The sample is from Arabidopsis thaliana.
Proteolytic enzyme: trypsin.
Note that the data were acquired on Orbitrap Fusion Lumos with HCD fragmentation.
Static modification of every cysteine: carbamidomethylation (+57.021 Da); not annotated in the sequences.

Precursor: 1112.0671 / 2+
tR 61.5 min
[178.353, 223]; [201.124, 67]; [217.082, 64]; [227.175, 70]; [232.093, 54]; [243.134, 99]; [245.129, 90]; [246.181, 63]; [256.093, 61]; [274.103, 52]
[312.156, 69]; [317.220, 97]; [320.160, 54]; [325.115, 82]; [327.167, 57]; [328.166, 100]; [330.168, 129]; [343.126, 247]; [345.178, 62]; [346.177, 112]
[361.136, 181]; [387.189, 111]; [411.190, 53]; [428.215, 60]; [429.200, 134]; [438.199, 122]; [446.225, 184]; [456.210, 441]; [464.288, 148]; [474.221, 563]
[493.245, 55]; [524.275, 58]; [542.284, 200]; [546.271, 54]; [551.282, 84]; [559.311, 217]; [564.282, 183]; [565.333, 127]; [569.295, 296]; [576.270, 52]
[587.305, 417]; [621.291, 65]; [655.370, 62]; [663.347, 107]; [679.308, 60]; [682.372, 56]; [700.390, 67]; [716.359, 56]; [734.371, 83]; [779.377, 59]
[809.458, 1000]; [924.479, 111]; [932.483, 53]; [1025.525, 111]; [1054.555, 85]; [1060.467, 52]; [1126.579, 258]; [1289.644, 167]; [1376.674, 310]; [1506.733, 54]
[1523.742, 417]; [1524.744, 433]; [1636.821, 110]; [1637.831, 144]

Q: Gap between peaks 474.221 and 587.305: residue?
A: Gap of 113.084 observed, consistent with residue mass 113.084 for leucine or isoleucine (L/I).

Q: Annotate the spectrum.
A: 246.181 is y(2), 317.220 is y(3), 464.288 is y(4), 565.333 is y(5), 809.458 is y(7), 924.479 is y(8), 1025.525 is y(9), 1126.579 is y(10), 1289.644 is y(11), 1376.674 is y(12), 1523.742 is y(13), 1636.821 is y(14), 201.124 is b(2), 345.178 is b(4), 474.221 is b(5), 587.305 is b(6), 700.390 is b(7), 327.167 is b(4)-H2O, 456.210 is b(5)-H2O, 569.295 is b(6)-H2O, 682.372 is b(7)-H2O, 446.225 is a(5), 559.311 is a(6), 217.082 is int(SE), 227.175 is int(LI), 232.093 is int(SGS), 243.134 is int(EL), 245.129 is int(PF), 256.093 is int(GSE-H2O), 274.103 is int(GSE), 312.156 is int(SEL-H2O), 320.160 is int(TFA), 328.166 is int(PFT-H2O), 330.168 is int(SEL), 346.177 is int(PFT), 361.136 is int(SGSE), 387.189 is int(GSEL), 493.245 is int(PFTF), 564.282 is int(PFTFA), 663.347 is int(PFTFAV), 1524.744 is y(13) M+1, 1637.831 is y(14) M+1

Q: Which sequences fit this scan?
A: ISGSELIFSYTTDPFTFAVK (99%)

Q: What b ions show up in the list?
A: b2, b4, b5, b6 and b7.

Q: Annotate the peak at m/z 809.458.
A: m/z 809.458 is labelled y(7), which refers to the last 7 residues (PFTFAVK), charge 1+.

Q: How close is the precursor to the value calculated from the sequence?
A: Calculated m/z 1112.0646 implies an error of +2.2 ppm.